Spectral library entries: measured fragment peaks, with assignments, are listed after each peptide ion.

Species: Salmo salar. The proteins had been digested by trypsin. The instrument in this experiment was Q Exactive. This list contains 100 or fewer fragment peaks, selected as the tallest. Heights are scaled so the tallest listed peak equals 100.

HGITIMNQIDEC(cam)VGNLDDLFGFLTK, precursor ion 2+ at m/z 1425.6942
m/z 177.1019 intensidad 9
m/z 195.0881 intensidad 65 b2+
m/z 200.1024 intensidad 24
m/z 248.1603 intensidad 52 y2+
m/z 254.1502 intensidad 11
m/z 260.1067 intensidad 47 internal C(cam)V
m/z 290.1609 intensidad 54 b3-H2O+
m/z 308.1705 intensidad 65 b3+
m/z 331.1430 intensidad 26
m/z 358.2084 intensidad 13
m/z 361.2436 intensidad 41 y3+
m/z 391.2073 intensidad 72 b4-H2O+
m/z 397.2084 intensidad 12
m/z 409.2189 intensidad 32 b4+
m/z 459.1995 intensidad 13
m/z 491.2477 intensidad 42
m/z 504.2922 intensidad 48 b5-H2O+
m/z 508.3127 intensidad 37 y4+
m/z 522.3066 intensidad 46 b5+
m/z 565.3343 intensidad 100 y5+
m/z 590.3157 intensidad 44
m/z 606.2744 intensidad 10
m/z 635.3315 intensidad 21 b6-H2O+
m/z 647.5911 intensidad 8
m/z 653.3498 intensidad 56 b6+
m/z 689.3792 intensidad 12
m/z 712.4037 intensidad 46 y6+
m/z 731.3177 intensidad 7
m/z 767.3855 intensidad 36 b7+
m/z 784.4136 intensidad 26
m/z 790.4310 intensidad 43
m/z 825.4900 intensidad 62 y7+
m/z 831.1000 intensidad 9
m/z 878.4316 intensidad 13 b8-NH3+
m/z 895.4524 intensidad 60 b8+
m/z 898.4287 intensidad 13 b16++
m/z 901.4674 intensidad 12
m/z 940.5101 intensidad 35 y8+
m/z 952.4698 intensidad 9
m/z 1008.5248 intensidad 57 b9+
m/z 1055.5281 intensidad 27 y9+
m/z 1065.5570 intensidad 54
m/z 1075.4946 intensidad 7
m/z 1106.5432 intensidad 11 b10-NH3+
m/z 1123.5579 intensidad 66 b10+
m/z 1168.6210 intensidad 12 y10+
m/z 1178.6399 intensidad 13
m/z 1245.5837 intensidad 12 b22++
m/z 1252.5920 intensidad 47 b11+
m/z 1282.6758 intensidad 11 y11+
m/z 1306.7196 intensidad 9
m/z 1321.6638 intensidad 9 y12-H2O+
m/z 1339.6912 intensidad 54 y12+
m/z 1412.6327 intensidad 25 b12+
m/z 1417.6628 intensidad 16
m/z 1438.7566 intensidad 11 y13+
m/z 1487.7347 intensidad 18
m/z 1511.7034 intensidad 40 b13+
m/z 1551.7418 intensidad 11
m/z 1568.7146 intensidad 11 b14+
m/z 1598.7582 intensidad 25 y14+
m/z 1626.3158 intensidad 34
m/z 1627.2449 intensidad 40
m/z 1684.8082 intensidad 11
m/z 1727.8246 intensidad 33 y15+
m/z 1795.8364 intensidad 13 b16+
m/z 1842.8477 intensidad 27 y16+
m/z 1911.8767 intensidad 9
m/z 1955.9496 intensidad 13 y17+
m/z 2025.8959 intensidad 14 b18+
m/z 2198.0234 intensidad 10 y19+
m/z 2329.1357 intensidad 9
Reliability: 0.99

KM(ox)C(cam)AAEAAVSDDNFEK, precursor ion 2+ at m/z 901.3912
m/z 175.1185 intensidad 23
m/z 179.3301 intensidad 14
m/z 210.0248 intensidad 31
m/z 232.0747 intensidad 21 internal C(cam)A
m/z 240.1335 intensidad 24
m/z 258.1446 intensidad 23 y2-H2O+
m/z 276.1545 intensidad 29 y2+
m/z 303.1113 intensidad 35 internal C(cam)AA
m/z 317.9461 intensidad 14
m/z 379.1123 intensidad 17 internal M(ox)C(cam)A
m/z 503.1909 intensidad 18
m/z 537.2661 intensidad 35 y4+
m/z 652.2922 intensidad 72 y5+
m/z 684.3428 intensidad 100
m/z 767.3209 intensidad 18 y6+
m/z 838.8529 intensidad 20
m/z 854.3536 intensidad 90 y7+
m/z 869.3924 intensidad 57 prec-CH4SO++
m/z 883.3146 intensidad 22
m/z 904.4202 intensidad 18
m/z 953.4104 intensidad 30 y8+
m/z 954.4314 intensidad 32
m/z 1024.4558 intensidad 72 y9+
m/z 1040.4572 intensidad 23
m/z 1095.4857 intensidad 24 y10+
m/z 1096.4965 intensidad 25 y10+ 13C
m/z 1240.5161 intensidad 28
m/z 1295.5658 intensidad 53 y12+
m/z 1526.6357 intensidad 29 b14+
Reliability: 0.99

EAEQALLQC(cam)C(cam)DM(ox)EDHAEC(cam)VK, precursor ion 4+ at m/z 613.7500
m/z 155.0812 intensidad 21
m/z 173.0916 intensidad 12 a2+
m/z 178.0660 intensidad 17
m/z 183.0763 intensidad 22 b2-H2O+
m/z 200.1032 intensidad 8 internal QA
m/z 201.0867 intensidad 20 b2+
m/z 210.0251 intensidad 100
m/z 233.1645 intensidad 9
m/z 239.1139 intensidad 14
m/z 240.0973 intensidad 35 internal EQ-H2O
m/z 246.1813 intensidad 12 y2+
m/z 258.1083 intensidad 21 internal EQ
m/z 272.0708 intensidad 13
m/z 276.0644 intensidad 9 internal C(cam)D
m/z 284.1235 intensidad 10
m/z 288.2027 intensidad 14
m/z 311.1345 intensidad 28 internal AEQ-H2O
m/z 321.0685 intensidad 10 internal C(cam)C(cam)
m/z 329.1449 intensidad 32 internal AEQ
m/z 341.0913 intensidad 11
m/z 352.1978 intensidad 8
m/z 361.1168 intensidad 4 internal AEC(cam)
m/z 367.2017 intensidad 9
m/z 372.1805 intensidad 7 y6++
m/z 400.1819 intensidad 10 internal AEQA
m/z 406.2117 intensidad 30 y3+
m/z 422.1657 intensidad 11
m/z 433.2545 intensidad 7
m/z 436.0968 intensidad 9 internal C(cam)C(cam)D
m/z 440.1772 intensidad 41 b4-H2O+
m/z 451.2669 intensidad 39
m/z 456.1186 intensidad 4
m/z 458.1883 intensidad 9 b4+
m/z 484.2049 intensidad 7
m/z 493.2034 intensidad 10
m/z 511.2146 intensidad 80 b5-H2O+
m/z 514.2504 intensidad 4
m/z 529.2246 intensidad 42 b5+
m/z 535.2534 intensidad 23 y4+
m/z 541.2516 intensidad 8
m/z 547.1292 intensidad 10
m/z 550.7690 intensidad 11
m/z 560.5354 intensidad 8
m/z 567.7297 intensidad 17 y9++
m/z 582.7704 intensidad 14
m/z 593.2373 intensidad 12
m/z 606.2907 intensidad 43 y5+
m/z 624.2972 intensidad 13 b6-H2O+
m/z 625.2307 intensidad 15
m/z 632.3048 intensidad 8
m/z 642.3083 intensidad 35 b6+
m/z 673.2545 intensidad 18
m/z 677.3572 intensidad 7
m/z 689.3266 intensidad 14
m/z 696.7467 intensidad 9 y11-NH3++
m/z 705.2593 intensidad 21 y11++
m/z 743.3493 intensidad 35 y6+
m/z 753.2750 intensidad 30
m/z 777.2631 intensidad 10
m/z 785.2643 intensidad 27
m/z 792.3873 intensidad 9
m/z 808.7935 intensidad 30
m/z 840.7912 intensidad 28 y13-NH3++
m/z 856.3772 intensidad 9
m/z 858.3772 intensidad 21 y7+
m/z 861.3692 intensidad 15
m/z 873.2575 intensidad 7
m/z 933.5137 intensidad 9
m/z 986.5309 intensidad 8
m/z 987.4080 intensidad 17
m/z 997.5239 intensidad 4
m/z 998.5251 intensidad 14
m/z 1004.3049 intensidad 4
m/z 1070.4564 intensidad 10 y9-CH4SO+
m/z 1097.5721 intensidad 8
m/z 1100.3390 intensidad 3
m/z 1134.4658 intensidad 4
m/z 1185.4890 intensidad 14 y10-CH4SO+
m/z 1249.4774 intensidad 3 y10+
m/z 1250.4829 intensidad 6
m/z 1345.5168 intensidad 2 y11-CH4SO+
Reliability: 0.95

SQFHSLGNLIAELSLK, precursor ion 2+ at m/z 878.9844
m/z 175.1191 intensidad 41
m/z 179.0338 intensidad 31
m/z 204.0870 intensidad 38
m/z 210.0253 intensidad 28
m/z 216.0982 intensidad 67 b2+
m/z 260.1967 intensidad 25 y2+
m/z 285.1328 intensidad 30
m/z 320.1604 intensidad 20
m/z 347.2279 intensidad 39 y3+
m/z 358.1133 intensidad 27
m/z 372.1675 intensidad 21 internal FHS
m/z 393.1772 intensidad 17
m/z 400.2284 intensidad 22
m/z 421.2087 intensidad 25
m/z 460.3123 intensidad 21 y4+
m/z 472.2301 intensidad 26 a4+
m/z 474.2830 intensidad 95
m/z 500.2248 intensidad 38 b4+
m/z 519.2528 intensidad 9
m/z 559.2634 intensidad 7 a5+
m/z 569.2451 intensidad 18 b5-H2O+
m/z 587.2556 intensidad 36 b5+
m/z 660.3964 intensidad 32 y6+
m/z 682.3298 intensidad 18 b6-H2O+
m/z 697.9027 intensidad 28 y13++
m/z 703.3889 intensidad 18
m/z 736.3804 intensidad 23
m/z 737.3812 intensidad 25
m/z 773.4809 intensidad 9 y7+
m/z 799.8860 intensidad 9
m/z 859.4502 intensidad 6
m/z 870.4741 intensidad 22 prec-NH3++
m/z 899.4387 intensidad 52
m/z 935.4559 intensidad 6
m/z 964.4919 intensidad 6
m/z 984.4875 intensidad 59 b9+
m/z 1036.5035 intensidad 72
m/z 1057.6437 intensidad 29
m/z 1070.5535 intensidad 9
m/z 1097.5603 intensidad 17 b10+
m/z 1107.5383 intensidad 80
m/z 1108.5405 intensidad 100
m/z 1168.6146 intensidad 8 b11+
m/z 1170.7112 intensidad 31 y11+
m/z 1206.6036 intensidad 37
m/z 1207.6132 intensidad 43
m/z 1257.7333 intensidad 43 y12+
m/z 1297.6721 intensidad 9 b12+
m/z 1326.6907 intensidad 8
m/z 1327.7217 intensidad 14
m/z 1334.6405 intensidad 14
m/z 1335.6652 intensidad 26
m/z 1394.7983 intensidad 22 y13+
m/z 1435.7280 intensidad 9
m/z 1436.7203 intensidad 18
m/z 1541.8496 intensidad 7 y14+
m/z 1599.7915 intensidad 8
Reliability: 0.99

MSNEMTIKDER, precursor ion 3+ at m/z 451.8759
m/z 159.0764 intensidad 43
m/z 175.1188 intensidad 32 y1+
m/z 187.0712 intensidad 12
m/z 191.0847 intensidad 10 a2+
m/z 202.0820 intensidad 25
m/z 216.0978 intensidad 12
m/z 244.1651 intensidad 20
m/z 251.1499 intensidad 23
m/z 257.1788 intensidad 15
m/z 267.1081 intensidad 11
m/z 288.2021 intensidad 7
m/z 303.2148 intensidad 7
m/z 304.1610 intensidad 100 y2+
m/z 314.0973 intensidad 11
m/z 331.1239 intensidad 15 internal SNE
m/z 346.6709 intensidad 6
m/z 380.1925 intensidad 17
m/z 383.2374 intensidad 8
m/z 385.2546 intensidad 32
m/z 416.2972 intensidad 11
m/z 419.1871 intensidad 14 y3+
m/z 469.2585 intensidad 15
m/z 483.1815 intensidad 8
m/z 513.3503 intensidad 60
m/z 547.2830 intensidad 20 y4+
m/z 578.2560 intensidad 12
m/z 587.3154 intensidad 10
m/z 596.2670 intensidad 22
m/z 624.3809 intensidad 7
m/z 625.3687 intensidad 15
m/z 660.3690 intensidad 21 y5+
m/z 691.3490 intensidad 4
m/z 692.3383 intensidad 8
m/z 709.3530 intensidad 9
m/z 736.3975 intensidad 5
m/z 753.4279 intensidad 7
m/z 761.4143 intensidad 40 y6+
m/z 791.4075 intensidad 2
m/z 822.4509 intensidad 1
m/z 840.4543 intensidad 21
m/z 875.4437 intensidad 2
m/z 892.4526 intensidad 23 y7+
m/z 902.4281 intensidad 2
m/z 919.4113 intensidad 5
m/z 937.5093 intensidad 1
m/z 1003.4935 intensidad 3 y8-H2O+
m/z 1021.4964 intensidad 9 y8+
Reliability: 0.99